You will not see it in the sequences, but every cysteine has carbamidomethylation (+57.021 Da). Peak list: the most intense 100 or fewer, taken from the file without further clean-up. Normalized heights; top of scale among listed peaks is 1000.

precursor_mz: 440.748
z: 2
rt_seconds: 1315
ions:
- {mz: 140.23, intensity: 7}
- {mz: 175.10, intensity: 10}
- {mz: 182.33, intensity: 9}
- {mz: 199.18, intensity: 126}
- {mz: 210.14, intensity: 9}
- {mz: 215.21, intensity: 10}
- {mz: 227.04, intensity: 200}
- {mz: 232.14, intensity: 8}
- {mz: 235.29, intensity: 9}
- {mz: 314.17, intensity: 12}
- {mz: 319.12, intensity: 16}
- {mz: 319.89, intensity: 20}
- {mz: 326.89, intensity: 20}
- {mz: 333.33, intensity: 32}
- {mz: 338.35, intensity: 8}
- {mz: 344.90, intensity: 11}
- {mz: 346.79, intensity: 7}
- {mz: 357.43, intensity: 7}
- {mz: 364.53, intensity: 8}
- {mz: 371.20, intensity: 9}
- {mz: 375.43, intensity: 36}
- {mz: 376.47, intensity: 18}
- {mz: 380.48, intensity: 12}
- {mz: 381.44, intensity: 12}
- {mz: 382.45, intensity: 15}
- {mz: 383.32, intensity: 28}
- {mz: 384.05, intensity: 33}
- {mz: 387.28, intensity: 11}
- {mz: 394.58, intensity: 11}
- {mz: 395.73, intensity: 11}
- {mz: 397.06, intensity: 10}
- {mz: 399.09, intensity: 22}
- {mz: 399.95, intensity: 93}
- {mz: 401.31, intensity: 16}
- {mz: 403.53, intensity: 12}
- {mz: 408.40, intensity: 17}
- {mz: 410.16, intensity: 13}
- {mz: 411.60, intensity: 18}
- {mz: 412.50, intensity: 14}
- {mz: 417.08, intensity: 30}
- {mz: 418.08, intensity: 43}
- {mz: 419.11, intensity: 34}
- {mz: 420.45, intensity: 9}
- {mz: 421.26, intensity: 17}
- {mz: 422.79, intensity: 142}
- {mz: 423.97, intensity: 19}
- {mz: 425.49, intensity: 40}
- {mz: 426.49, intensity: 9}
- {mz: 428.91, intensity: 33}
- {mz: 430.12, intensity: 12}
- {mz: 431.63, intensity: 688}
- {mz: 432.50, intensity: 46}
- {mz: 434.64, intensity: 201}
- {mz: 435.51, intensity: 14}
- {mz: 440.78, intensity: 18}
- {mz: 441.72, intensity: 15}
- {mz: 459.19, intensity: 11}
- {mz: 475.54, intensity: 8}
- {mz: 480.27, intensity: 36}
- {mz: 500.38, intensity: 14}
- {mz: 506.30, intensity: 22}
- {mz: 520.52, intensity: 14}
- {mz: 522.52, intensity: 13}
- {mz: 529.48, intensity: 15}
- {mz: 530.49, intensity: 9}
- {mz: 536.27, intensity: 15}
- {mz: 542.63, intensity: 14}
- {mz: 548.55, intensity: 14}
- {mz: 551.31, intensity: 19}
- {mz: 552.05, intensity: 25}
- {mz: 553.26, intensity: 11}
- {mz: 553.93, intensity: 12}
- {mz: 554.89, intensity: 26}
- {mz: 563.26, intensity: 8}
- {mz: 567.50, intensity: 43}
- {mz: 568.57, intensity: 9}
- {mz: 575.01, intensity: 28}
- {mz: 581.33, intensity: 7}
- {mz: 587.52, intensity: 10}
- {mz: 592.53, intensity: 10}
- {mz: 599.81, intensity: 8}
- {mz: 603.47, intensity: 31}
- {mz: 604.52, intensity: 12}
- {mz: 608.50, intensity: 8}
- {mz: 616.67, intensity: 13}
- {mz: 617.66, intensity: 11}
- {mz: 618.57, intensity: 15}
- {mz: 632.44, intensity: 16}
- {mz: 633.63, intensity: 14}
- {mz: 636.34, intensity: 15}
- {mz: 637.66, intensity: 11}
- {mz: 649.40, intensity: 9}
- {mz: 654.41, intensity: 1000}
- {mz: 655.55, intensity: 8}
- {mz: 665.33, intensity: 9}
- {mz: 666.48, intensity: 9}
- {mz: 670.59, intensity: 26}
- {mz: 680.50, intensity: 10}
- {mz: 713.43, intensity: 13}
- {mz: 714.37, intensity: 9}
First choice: IISSFTGR
ID confidence: 0.98
Calculated mass: 879.4814 Da | Bond coverage: 4 of 7 | Observed mass: 879.481 Da | Order not fixed by the main ion series: T6-R8
Labelled peaks:
199.18	a2+
227.04	b2+
333.33	y3+
383.32	b4-H2O+
431.63	precursor-H2O++
480.27	y4+
567.50	y5+
568.57	y5+ isotope
654.41	y6+
655.55	y6+ isotope

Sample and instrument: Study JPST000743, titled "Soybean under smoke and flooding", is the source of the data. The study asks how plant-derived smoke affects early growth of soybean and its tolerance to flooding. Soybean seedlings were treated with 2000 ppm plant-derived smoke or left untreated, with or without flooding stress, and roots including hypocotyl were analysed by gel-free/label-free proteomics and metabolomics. Experimental condition: organism: Glycine max. Proteins were cut into peptides with trypsin. The instrument in this experiment was LTQ Orbitrap. Fragment masses are of low resolution, good to about 0.5 m/z.